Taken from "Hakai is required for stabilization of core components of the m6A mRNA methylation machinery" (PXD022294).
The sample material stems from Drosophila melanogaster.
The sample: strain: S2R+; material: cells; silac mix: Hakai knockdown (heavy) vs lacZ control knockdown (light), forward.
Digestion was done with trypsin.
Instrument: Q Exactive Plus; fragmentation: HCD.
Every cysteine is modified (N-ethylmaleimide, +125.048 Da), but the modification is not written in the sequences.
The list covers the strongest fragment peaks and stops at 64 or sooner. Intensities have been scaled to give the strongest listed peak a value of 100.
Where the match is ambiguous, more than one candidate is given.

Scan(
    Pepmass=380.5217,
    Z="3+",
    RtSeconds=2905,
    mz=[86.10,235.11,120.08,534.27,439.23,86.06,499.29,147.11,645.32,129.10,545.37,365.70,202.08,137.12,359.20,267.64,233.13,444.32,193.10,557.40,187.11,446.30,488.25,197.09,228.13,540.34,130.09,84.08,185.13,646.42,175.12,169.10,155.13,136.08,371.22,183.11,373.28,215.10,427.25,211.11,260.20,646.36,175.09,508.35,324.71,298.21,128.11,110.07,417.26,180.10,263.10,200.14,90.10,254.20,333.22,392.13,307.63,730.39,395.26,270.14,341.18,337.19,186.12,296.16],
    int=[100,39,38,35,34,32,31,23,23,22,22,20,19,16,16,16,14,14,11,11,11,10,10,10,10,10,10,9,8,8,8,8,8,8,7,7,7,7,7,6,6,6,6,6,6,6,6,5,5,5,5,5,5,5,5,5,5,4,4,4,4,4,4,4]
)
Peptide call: DFFGGKEPSR - firm
Elemental formula: C51H74N14O16; Calculated mass: 1138.5407 Da; Precursor error: +2.2 ppm; Matched intensity: 23%; Backbone bonds with an ion: 6 of 9; Order not shown by the fragments: D1-F2, G5-K6, P8-S9
Peaks accounted for: a2 at 235.11, imm(F) at 120.08, y8^2 at 439.23, y7^2 at 365.70, y3 at 359.20, y4 at 488.25, imm(K-17) at 84.08, y1 at 175.12, b2 at 263.10, y7 at 730.39, y6^2 at 337.19
Probably mixed in: SNIALIK [z=2] - y1 at 147.11, b2 at 202.08, y2 at 260.20, y3 at 373.28, y4 at 444.32, b5 at 499.29, y5 at 557.40